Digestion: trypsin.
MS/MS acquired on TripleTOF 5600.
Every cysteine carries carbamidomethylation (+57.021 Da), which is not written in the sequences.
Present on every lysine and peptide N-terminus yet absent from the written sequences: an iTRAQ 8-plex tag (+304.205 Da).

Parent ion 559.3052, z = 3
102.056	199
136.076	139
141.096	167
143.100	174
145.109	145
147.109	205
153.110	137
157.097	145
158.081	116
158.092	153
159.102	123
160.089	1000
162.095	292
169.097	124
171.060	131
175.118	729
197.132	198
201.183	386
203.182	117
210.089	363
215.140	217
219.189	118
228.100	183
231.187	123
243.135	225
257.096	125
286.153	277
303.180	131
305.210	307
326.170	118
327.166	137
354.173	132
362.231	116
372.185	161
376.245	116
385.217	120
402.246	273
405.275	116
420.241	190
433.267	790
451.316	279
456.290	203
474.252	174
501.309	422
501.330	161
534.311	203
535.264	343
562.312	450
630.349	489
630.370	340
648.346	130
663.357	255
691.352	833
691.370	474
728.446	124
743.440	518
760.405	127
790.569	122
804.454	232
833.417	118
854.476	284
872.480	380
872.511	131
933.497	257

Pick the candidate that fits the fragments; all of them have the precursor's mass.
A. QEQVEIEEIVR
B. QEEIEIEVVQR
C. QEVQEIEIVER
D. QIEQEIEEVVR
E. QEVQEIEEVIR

B: QEEIEIEVVQR. b and y ions matched in the spectrum: 3 for A, 12 for B, 3 for C, 2 for D and 3 for E.

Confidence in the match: confident, 99%
Annotated peaks: 102.056 [immonium E], 158.092 [y(1)-NH3], 175.118 [y(1)], 215.140 [internal EI-CO], 243.135 [internal EI], 286.153 [y(2)-NH3], 303.180 [y(2)], 305.210 [cleaved tag], 385.217 [y(3)-NH3], 402.246 [y(3)], 405.275 [a(1)], 433.267 [b(1)], 501.309 [y(4)], 534.311 [a(2)], 562.312 [b(2)], 630.349 [y(5)], 663.357 [a(3)], 691.352 [b(3)], 743.440 [y(6)], 804.454 [b(4)], 854.476 [y(7)-H2O], 872.480 [y(7)], 933.497 [b(5)]